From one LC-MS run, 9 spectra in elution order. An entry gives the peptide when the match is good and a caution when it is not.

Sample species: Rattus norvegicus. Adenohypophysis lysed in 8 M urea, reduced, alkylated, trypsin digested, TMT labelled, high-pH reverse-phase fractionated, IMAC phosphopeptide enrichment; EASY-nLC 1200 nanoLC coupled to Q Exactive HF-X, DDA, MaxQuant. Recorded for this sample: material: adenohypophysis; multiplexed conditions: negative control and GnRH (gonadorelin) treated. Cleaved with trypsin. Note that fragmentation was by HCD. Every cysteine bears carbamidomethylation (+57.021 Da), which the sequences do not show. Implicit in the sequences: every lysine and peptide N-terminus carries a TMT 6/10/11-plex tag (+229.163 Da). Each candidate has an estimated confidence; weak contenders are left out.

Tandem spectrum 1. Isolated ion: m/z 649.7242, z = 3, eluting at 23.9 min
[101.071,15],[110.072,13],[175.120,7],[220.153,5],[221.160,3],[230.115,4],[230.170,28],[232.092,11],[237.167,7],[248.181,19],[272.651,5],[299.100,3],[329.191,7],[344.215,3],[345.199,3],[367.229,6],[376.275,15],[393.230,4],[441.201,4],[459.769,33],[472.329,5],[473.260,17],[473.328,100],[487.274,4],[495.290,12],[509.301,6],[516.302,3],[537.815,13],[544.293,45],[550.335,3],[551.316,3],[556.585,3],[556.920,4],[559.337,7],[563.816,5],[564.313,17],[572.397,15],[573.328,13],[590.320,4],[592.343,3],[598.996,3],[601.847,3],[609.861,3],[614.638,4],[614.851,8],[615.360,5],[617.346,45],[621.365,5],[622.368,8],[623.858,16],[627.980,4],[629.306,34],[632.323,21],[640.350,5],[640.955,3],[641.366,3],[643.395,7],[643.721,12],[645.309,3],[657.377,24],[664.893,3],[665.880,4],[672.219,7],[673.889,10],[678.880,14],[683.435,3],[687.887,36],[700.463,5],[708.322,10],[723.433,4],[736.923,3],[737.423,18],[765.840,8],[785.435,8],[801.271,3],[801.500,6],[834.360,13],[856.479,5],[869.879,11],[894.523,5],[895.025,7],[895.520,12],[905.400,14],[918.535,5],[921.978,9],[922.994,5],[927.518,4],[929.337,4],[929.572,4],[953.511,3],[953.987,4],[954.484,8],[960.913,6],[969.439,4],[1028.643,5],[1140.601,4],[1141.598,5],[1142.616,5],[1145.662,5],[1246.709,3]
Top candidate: KSEDVGATQVPK with an M+1 precursor, 0.99
From protein: Zinc finger, DBF-type containing 2 (Zdbf2, D4A582)
Order not shown by the fragments: K1-D4
Fragment matches: 101.071 -> Imm-Q | 230.115 -> internal GAT | 230.170 -> whole tag | 237.167 -> y2 2+ | 376.275 -> y1 | 459.769 -> b4 2+ | 473.328 -> y2 | 509.301 -> b5 2+ | 537.815 -> b6 2+ | 563.816 -> y9-NH3 2+ | 564.313 -> y9-NH3 2+ isotope | 572.397 -> y3 | 573.328 -> b7 2+ | 614.851 -> b8-H2O 2+ | 623.858 -> b8 2+ | 643.395 -> precursor-H2O 3+ | 643.721 -> precursor-NH3 3+ | 678.880 -> b9-H2O 2+ | 683.435 -> y4-NH3 | 687.887 -> b9 2+ | 700.463 -> y4 | 737.423 -> b10 2+ | 801.500 -> y5 | 918.535 -> b4 | 929.572 -> y7 | 1028.643 -> y8 | 1145.662 -> b7 | 1246.709 -> b8

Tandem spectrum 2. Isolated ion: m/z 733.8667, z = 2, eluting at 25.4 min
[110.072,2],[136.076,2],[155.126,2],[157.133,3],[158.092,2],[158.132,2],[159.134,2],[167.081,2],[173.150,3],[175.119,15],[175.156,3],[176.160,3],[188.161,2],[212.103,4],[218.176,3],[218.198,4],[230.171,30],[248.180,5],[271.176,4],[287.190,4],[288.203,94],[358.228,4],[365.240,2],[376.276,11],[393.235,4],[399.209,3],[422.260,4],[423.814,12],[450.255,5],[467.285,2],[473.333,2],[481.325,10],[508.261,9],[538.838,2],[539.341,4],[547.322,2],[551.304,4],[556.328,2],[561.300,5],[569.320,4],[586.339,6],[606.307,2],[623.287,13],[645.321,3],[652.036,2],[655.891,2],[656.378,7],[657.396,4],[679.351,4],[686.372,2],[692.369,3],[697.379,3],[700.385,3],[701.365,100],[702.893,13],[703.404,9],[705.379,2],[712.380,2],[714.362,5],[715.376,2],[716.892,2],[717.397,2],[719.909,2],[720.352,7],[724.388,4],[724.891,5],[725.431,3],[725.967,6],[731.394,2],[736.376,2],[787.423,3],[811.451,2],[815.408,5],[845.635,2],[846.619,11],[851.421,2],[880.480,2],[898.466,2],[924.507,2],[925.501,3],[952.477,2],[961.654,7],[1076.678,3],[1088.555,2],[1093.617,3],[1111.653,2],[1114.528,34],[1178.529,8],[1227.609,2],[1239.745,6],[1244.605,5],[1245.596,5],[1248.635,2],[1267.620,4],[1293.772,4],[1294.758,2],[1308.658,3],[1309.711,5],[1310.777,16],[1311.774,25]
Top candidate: GYTYTM[Oxidation]TDIR with an M+1 precursor, 0.99
From protein: Calpain-6 (Capn6, O88501)
Order not shown by the fragments: M6-D8
Fragment matches: 136.076 -> Imm-Y | 158.092 -> y1-NH3 | 175.119 -> y1 | 230.171 -> whole tag | 271.176 -> y2-NH3 | 287.190 -> b1 | 288.203 -> y2 | 422.260 -> a2 | 450.255 -> b2 | 551.304 -> b3 | 686.372 -> a4 | 701.365 -> precursor-CH4SO 2+ | 714.362 -> b4 | 787.423 -> a5 | 815.408 -> b5 | 851.421 -> y7-CH4SO | 952.477 -> y8-CH4SO | 1114.528 -> b8-CH4SO | 1178.529 -> b8 | 1227.609 -> b9-CH4SO

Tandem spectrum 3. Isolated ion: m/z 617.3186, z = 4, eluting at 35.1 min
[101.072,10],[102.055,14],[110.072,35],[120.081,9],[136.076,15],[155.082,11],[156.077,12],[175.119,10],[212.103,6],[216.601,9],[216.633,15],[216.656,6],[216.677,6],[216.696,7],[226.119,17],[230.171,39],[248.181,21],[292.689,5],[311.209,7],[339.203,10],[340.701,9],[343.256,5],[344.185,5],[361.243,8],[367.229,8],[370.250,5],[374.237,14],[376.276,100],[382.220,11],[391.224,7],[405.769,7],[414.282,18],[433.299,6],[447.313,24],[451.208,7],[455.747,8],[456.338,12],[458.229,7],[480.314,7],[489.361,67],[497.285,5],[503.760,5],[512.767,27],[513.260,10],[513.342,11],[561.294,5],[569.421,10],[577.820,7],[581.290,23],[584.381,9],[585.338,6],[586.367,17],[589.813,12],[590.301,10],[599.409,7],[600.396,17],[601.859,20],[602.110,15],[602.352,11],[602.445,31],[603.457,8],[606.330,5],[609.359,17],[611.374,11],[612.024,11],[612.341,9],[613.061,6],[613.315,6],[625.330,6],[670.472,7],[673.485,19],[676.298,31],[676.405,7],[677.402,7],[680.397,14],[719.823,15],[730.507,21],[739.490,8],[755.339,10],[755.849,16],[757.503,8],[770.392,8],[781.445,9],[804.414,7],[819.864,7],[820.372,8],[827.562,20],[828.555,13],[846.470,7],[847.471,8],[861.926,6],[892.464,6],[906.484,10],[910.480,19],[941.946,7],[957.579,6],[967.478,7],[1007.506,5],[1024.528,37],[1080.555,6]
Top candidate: LIITSAEASPAECCQHAK + a sodium ion in place of a proton (+21.982 Da) (site open), 0.90
From protein: GTPase activating protein and VPS9 domains 1 (Gapvd1, A0A8I5Y674)
Fragment matches: 101.072 -> Imm-Q | 102.055 -> Imm-E | 110.072 -> Imm-H | 230.171 -> whole tag | 292.689 -> y3 2+ | 343.256 -> b1 | 376.276 -> y1 | 447.313 -> y2 | 451.208 -> y9 3+ | 456.338 -> b2 | 569.421 -> b3 | 613.061 -> precursor-NH3 4+ | 613.315 -> precursor-NH3 4+ isotope | 670.472 -> b4 | 676.298 -> y9 2+ | 719.823 -> y10 2+ | 739.490 -> b5-H2O | 755.339 -> y11 2+ | 757.503 -> b5 | 819.864 -> y12 2+ | 820.372 -> y12 2+ isotope | 957.579 -> b7

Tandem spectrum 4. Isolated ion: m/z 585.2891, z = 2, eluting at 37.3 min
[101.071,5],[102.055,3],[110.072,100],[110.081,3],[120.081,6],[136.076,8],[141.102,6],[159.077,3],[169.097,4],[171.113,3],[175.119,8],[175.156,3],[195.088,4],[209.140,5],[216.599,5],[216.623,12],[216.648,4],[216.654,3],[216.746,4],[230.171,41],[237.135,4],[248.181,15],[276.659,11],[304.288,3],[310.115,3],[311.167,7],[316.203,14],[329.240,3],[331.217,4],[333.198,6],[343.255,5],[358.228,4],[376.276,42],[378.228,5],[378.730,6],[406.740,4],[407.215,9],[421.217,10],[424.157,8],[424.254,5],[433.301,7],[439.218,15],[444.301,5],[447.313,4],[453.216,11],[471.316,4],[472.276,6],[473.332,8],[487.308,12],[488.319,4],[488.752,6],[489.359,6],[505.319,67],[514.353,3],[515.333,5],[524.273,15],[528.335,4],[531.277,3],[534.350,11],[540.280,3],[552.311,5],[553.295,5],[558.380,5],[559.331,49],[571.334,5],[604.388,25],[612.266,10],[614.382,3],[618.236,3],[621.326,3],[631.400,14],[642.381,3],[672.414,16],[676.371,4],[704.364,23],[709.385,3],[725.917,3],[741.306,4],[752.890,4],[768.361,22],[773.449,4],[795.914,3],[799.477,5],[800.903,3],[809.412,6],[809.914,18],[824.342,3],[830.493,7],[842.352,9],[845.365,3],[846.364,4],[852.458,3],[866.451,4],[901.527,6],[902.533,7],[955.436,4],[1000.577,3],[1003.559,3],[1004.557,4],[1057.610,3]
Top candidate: no reliable match

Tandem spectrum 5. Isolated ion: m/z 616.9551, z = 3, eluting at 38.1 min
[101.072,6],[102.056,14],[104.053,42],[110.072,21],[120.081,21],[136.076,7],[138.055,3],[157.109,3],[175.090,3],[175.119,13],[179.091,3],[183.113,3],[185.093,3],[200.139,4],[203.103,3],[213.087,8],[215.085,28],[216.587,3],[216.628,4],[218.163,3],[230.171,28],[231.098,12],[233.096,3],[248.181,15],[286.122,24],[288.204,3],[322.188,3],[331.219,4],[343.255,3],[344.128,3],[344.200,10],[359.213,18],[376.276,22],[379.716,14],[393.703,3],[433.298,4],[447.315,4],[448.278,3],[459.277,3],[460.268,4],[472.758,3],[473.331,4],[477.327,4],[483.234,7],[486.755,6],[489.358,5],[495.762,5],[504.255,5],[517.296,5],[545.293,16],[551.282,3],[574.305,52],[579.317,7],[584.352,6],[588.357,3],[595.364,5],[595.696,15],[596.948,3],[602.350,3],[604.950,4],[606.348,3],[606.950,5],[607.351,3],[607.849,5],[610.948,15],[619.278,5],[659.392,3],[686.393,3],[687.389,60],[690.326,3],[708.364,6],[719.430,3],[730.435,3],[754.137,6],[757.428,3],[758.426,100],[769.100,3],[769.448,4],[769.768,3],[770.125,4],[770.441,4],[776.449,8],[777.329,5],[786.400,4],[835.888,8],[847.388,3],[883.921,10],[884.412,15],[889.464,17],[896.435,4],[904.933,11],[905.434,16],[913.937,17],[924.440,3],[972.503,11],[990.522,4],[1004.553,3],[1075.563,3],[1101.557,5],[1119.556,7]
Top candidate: FAMEQ[Deamidated]SFSADTGGGGR with an M+1 precursor, 0.40
Fragment matches: 102.056 -> Imm-E | 104.053 -> Imm-M | 120.081 -> Imm-F | 157.109 -> y1-H2O | 175.119 -> y1 | 230.171 -> whole tag | 448.278 -> b2 | 504.255 -> y6 | 579.317 -> b3 | 610.948 -> precursor-NH3 3+ | 619.278 -> y7 | 690.326 -> y8 | 708.364 -> b4 | 924.440 -> b6

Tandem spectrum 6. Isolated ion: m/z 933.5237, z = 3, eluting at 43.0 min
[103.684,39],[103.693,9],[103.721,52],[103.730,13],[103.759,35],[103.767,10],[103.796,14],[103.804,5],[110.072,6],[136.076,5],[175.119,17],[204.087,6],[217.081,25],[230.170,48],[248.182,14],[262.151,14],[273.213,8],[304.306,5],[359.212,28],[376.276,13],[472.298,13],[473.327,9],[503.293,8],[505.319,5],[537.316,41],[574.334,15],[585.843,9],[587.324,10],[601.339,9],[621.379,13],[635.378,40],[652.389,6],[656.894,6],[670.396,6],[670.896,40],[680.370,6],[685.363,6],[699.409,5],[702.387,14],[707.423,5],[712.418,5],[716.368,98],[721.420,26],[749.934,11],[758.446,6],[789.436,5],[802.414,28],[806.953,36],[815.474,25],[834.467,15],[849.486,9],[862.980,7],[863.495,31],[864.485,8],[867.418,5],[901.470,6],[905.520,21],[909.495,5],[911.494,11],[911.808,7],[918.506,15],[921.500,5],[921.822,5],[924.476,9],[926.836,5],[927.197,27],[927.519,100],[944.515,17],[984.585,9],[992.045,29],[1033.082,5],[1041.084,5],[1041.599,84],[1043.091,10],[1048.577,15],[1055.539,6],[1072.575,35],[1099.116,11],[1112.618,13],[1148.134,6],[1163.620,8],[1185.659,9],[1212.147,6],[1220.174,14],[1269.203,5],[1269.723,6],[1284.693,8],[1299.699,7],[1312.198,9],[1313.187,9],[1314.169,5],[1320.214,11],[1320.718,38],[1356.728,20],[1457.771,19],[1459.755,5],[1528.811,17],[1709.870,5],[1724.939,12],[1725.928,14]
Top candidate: EIEDKPVATGNIQELQAQISR with an M+1 precursor, 0.99
Order not shown by the fragments: Q18-I19
Fragment matches: 175.119 -> y1 | 230.170 -> whole tag | 262.151 -> y2 | 359.212 -> b1 | 472.298 -> b2 | 503.293 -> y4 | 537.316 -> b5 2+ | 574.334 -> y5 | 585.843 -> b6 2+ | 601.339 -> b3 | 635.378 -> b7 2+ | 670.896 -> b8 2+ | 685.363 -> y6-NH3 | 702.387 -> y6 | 712.418 -> b9-H2O 2+ | 716.368 -> b4 | 721.420 -> b9 2+ | 749.934 -> b10 2+ | 806.953 -> b11 2+ | 815.474 -> y7 | 863.495 -> b12 2+ | 927.519 -> b13 2+ | 944.515 -> y8 | 992.045 -> b14 2+ | 1033.082 -> y17-NH3 2+ | 1041.599 -> y17 2+ | 1048.577 -> b15 2+ | 1055.539 -> y9-NH3 | 1072.575 -> y9 | 1099.116 -> y18 2+ | 1112.618 -> b16 2+ | 1148.134 -> b17 2+ | 1185.659 -> y10 | 1220.174 -> y20 2+ | 1299.699 -> y11 | 1356.728 -> y12 | 1457.771 -> y13 | 1528.811 -> y14 | 1724.939 -> y16

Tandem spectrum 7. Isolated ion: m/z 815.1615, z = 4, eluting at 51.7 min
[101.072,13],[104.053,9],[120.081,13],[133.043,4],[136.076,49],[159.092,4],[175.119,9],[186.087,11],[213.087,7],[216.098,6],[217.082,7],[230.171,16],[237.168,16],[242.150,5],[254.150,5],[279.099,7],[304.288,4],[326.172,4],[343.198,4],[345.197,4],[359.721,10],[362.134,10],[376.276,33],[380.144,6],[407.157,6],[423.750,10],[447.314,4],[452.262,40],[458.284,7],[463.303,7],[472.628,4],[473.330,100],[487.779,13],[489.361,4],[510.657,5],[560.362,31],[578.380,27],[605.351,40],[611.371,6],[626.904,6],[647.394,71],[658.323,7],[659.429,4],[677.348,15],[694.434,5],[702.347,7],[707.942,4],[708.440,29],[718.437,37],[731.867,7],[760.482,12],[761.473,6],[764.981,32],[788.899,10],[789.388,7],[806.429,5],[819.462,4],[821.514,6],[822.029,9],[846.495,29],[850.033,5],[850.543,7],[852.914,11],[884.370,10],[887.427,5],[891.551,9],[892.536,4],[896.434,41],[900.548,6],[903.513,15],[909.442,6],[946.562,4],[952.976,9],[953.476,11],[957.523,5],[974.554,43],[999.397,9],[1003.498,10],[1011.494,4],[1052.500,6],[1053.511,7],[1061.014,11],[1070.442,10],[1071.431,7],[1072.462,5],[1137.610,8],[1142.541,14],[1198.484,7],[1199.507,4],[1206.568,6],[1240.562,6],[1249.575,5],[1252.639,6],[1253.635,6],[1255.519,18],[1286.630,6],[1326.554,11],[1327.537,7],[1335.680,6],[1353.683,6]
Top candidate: unidentified

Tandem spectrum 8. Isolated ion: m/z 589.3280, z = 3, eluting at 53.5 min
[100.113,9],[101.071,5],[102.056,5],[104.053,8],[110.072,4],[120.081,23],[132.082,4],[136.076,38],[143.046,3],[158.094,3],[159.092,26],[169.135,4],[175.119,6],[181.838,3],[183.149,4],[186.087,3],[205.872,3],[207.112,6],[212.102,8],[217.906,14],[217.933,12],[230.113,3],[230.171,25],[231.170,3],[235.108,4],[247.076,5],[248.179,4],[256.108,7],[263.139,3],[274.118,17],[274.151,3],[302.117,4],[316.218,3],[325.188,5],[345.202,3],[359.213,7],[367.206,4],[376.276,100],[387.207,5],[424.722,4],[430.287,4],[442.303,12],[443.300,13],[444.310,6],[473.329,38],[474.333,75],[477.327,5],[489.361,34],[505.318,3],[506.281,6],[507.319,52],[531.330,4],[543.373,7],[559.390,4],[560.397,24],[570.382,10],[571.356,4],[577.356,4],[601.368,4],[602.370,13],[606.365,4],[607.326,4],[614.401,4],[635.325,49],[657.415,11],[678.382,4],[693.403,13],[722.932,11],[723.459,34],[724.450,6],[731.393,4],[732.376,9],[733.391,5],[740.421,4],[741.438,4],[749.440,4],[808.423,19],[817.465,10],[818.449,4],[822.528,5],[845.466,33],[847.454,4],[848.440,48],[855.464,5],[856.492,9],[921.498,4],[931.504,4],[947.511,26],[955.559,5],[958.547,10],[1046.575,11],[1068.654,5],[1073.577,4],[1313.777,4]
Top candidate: EFEPLLN[Deamidated]WMK, 0.99
From protein: Endoplasmin (Hsp90b1, Q66HD0)
Order not shown by the fragments: none
Fragment matches: 102.056 -> Imm-E | 104.053 -> Imm-M | 120.081 -> Imm-F | 159.092 -> Imm-W | 230.171 -> whole tag | 359.213 -> b1 | 376.276 -> y1 | 506.281 -> b2 | 507.319 -> y2 | 607.326 -> a3 | 635.325 -> b3 | 693.403 -> y3 | 732.376 -> b4 | 808.423 -> y4 | 817.465 -> a5 | 845.466 -> b5 | 921.498 -> y5 | 958.547 -> b6 | 1073.577 -> b7

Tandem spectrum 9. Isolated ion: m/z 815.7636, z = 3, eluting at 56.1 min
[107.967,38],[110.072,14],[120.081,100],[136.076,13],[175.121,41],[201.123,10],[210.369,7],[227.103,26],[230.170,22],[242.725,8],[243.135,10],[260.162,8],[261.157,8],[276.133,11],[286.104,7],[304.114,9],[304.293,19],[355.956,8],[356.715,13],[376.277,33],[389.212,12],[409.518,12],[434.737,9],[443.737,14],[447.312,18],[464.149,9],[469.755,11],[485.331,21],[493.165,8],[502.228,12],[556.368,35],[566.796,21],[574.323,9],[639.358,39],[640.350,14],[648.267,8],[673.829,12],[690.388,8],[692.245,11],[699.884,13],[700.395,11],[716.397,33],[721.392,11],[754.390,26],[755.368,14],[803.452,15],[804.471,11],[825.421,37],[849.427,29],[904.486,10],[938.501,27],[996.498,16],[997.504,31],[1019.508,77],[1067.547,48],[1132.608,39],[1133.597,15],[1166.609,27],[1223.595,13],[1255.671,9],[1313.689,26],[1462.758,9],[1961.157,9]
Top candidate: LAAACSTDLFVELADHLVDR, 0.99
From protein: Cullin-associated NEDD8-dissociated protein 2 (Cand2, Q9R0L4)
Order not shown by the fragments: L1-A3, S6-T7, H16-L17, V18-D19
Fragment matches: 110.072 -> Imm-H | 120.081 -> Imm-F | 175.121 -> y1 | 230.170 -> whole tag | 243.135 -> y4-NH3 2+ | 286.104 -> internal STD-H2O | 304.114 -> internal STD | 389.212 -> y3 | 464.149 -> internal CSTD | 469.755 -> y8 2+ | 485.331 -> b3 | 556.368 -> b4 | 639.358 -> y5 | 716.397 -> b5 | 754.390 -> y6 | 825.421 -> y7 | 904.486 -> b7 | 938.501 -> y8 | 1019.508 -> b8 | 1067.547 -> y9 | 1132.608 -> b9 | 1166.609 -> y10 | 1313.689 -> y11